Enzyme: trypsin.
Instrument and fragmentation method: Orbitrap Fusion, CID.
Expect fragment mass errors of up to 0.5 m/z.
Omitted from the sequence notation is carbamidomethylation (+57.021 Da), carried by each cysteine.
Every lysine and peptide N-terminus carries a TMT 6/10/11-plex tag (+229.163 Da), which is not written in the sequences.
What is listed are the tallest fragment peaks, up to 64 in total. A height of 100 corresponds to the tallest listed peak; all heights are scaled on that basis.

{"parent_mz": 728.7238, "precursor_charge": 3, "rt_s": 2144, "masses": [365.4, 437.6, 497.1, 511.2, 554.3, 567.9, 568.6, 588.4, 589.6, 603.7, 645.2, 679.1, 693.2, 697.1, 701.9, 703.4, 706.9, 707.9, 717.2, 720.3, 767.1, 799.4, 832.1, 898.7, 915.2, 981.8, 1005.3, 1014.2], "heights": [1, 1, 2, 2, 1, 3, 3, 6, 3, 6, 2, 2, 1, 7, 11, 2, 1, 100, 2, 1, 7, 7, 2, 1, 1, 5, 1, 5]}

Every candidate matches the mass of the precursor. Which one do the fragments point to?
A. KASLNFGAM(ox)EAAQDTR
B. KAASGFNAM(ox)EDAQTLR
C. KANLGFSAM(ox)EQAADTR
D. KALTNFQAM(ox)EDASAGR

Option B. Matching the b and y ions to the spectrum gives 4 for A, 11 for B, 4 for C and 4 for D.

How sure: 99%
Labelled peaks:
588.4	y_5
603.7	b_8++
567.9	b_7++
511.2	b_6++